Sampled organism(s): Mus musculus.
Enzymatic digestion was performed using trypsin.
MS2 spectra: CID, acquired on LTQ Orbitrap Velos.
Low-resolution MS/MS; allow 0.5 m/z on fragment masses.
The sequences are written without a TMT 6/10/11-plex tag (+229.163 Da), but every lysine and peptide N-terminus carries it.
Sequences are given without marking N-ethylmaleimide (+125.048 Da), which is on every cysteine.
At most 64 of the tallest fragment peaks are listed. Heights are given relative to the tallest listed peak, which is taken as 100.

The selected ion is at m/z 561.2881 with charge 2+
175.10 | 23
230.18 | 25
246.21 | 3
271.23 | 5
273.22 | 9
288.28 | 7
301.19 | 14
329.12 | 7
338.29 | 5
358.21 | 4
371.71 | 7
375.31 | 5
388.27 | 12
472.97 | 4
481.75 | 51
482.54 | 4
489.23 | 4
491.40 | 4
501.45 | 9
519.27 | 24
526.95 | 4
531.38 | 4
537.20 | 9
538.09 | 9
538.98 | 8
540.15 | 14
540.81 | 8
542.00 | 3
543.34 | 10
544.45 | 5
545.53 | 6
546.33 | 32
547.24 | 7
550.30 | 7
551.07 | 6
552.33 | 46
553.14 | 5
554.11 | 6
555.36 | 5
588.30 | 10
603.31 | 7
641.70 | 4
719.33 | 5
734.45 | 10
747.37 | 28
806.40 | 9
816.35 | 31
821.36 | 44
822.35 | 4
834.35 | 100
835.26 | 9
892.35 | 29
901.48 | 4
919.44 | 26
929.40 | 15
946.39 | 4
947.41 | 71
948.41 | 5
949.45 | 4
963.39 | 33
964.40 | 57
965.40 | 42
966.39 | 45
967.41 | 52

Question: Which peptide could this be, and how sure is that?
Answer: ASMCSIR (prob. 0.99)

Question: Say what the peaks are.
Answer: 834.35 b_5; 947.41 b_6; 552.33 parent-H2O++; 821.36 y_6; 816.35 b_5-H2O; 747.37 b_4; 919.44 a_6; 519.27 b_3; 175.10 y_1; 929.40 b_6-H2O; 301.19 b_1; 388.27 b_2; 734.45 y_5; 806.40 a_5; 273.22 a_1; 835.26 b_5 iso1; 288.28 y_2; 603.31 y_4; 719.33 a_4; 271.23 y_2-NH3; 375.31 y_3; 948.41 b_6 iso1; 358.21 y_3-NH3; 822.35 y_6 iso1; 491.40 a_3

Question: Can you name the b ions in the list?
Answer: b1, b2, b3, b4, b5 and b6.

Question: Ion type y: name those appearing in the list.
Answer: y1, y2, y3, y4, y5 and y6.

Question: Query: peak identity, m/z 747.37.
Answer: The ion b_4 accounts for m/z 747.37: the first 4 residues (ASMC), charge 1+.

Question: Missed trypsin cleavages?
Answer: No site was missed.